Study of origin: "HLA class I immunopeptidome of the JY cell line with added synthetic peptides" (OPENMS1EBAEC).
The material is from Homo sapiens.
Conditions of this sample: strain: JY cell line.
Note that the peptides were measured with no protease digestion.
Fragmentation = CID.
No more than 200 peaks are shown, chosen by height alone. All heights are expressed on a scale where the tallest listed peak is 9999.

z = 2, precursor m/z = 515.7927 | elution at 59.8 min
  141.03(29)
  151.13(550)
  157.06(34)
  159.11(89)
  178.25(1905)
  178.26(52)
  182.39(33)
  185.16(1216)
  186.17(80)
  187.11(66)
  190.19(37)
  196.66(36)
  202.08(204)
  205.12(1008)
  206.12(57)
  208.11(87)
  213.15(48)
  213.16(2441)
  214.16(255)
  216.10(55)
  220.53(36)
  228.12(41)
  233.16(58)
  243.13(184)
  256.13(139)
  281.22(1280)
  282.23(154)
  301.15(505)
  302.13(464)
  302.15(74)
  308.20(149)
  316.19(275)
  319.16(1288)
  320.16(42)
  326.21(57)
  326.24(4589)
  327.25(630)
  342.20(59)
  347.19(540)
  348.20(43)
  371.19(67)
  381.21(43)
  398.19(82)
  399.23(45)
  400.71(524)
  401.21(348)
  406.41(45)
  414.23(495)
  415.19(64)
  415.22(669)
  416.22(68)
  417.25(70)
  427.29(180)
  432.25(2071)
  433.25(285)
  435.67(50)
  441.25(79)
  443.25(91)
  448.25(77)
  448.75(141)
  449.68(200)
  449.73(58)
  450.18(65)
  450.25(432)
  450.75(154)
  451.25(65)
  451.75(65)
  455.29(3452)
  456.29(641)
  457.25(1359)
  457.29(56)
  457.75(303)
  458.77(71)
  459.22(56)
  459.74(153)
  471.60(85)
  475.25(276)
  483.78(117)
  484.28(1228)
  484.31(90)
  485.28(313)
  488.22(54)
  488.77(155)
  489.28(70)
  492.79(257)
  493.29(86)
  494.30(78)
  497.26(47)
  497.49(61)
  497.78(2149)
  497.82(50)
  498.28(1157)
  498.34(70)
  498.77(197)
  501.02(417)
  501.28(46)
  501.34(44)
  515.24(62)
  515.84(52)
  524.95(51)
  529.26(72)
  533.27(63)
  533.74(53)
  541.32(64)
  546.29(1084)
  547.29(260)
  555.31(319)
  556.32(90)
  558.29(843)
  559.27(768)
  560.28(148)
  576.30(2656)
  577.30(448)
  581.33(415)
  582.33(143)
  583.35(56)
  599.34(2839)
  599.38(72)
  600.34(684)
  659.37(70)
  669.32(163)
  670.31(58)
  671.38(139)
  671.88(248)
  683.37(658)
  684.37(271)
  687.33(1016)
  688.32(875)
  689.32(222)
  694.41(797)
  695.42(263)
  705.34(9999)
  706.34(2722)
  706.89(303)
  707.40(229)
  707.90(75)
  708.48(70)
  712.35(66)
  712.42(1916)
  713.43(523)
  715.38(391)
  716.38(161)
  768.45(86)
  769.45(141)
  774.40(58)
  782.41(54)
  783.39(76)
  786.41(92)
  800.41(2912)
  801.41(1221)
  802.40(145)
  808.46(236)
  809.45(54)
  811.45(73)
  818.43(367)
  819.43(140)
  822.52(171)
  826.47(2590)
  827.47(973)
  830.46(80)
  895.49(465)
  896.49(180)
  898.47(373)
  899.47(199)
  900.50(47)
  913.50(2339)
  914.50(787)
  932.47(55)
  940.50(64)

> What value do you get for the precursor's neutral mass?
The value is 1029.571 Da, the product of (m/z − 1.00728) and 2.

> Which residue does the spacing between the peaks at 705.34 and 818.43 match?
The spacing comes out at 113.09. That corresponds to leucine or isoleucine (L/I), residue mass 113.08.

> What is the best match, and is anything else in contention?
VLIEGSINSV, probability 99%

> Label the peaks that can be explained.
185.16 = a2+ | 186.17 = a2+ 13C | 187.11 = y2-H2O+ | 202.08 = internal NS | 205.12 = y2+ | 206.12 = y2+ 13C | 213.16 = b2+ | 214.16 = b2+ 13C | 243.13 = internal IE | 301.15 = y3-H2O+ | 302.13 = y3-NH3+ | 302.15 = y3-H2O+ 13C | 319.16 = y3+ | 320.16 = y3+ 13C | 326.24 = b3+ | 327.25 = b3+ 13C | 414.23 = y4-H2O+ | 415.22 = y4-NH3+ | 416.22 = y4-NH3+ 13C | 427.29 = a4+ | 432.25 = y4+ | 433.25 = y4+ 13C | 455.29 = b4+ | 456.29 = b4+ 13C | 457.29 = b4+ 13C2 | 558.29 = y6-H2O+ | 559.27 = y6-NH3+ | 560.28 = y6-NH3+ 13C | 576.30 = y6+ | 577.30 = y6+ 13C | 581.33 = b6-H2O+ | 582.33 = b6-H2O+ 13C | 599.34 = b6+ | 600.34 = b6+ 13C | 687.33 = y7-H2O+ | 688.32 = y7-NH3+ | 689.32 = y7-NH3+ 13C | 694.41 = b7-H2O+ | 695.42 = b7-H2O+ 13C | 705.34 = y7+ | 706.34 = y7+ 13C | 712.42 = b7+ | 713.43 = b7+ 13C | 800.41 = y8-H2O+ | 801.41 = y8-H2O+ 13C | 808.46 = b8-H2O+ | 818.43 = y8+ | 819.43 = y8+ 13C | 826.47 = b8+ | 827.47 = b8+ 13C | 895.49 = b9-H2O+ | 896.49 = b9-H2O+ 13C | 913.50 = b9+ | 914.50 = b9+ 13C

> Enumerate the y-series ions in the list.
y2, y3, y4, y6, y7 and y8.

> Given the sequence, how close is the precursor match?
Calc. m/z 515.7926, error +0.2 ppm.

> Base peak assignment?
The peak at m/z 705.34 is assigned to y7+, which represents the last 7 residues (EGSINSV), charge 1+.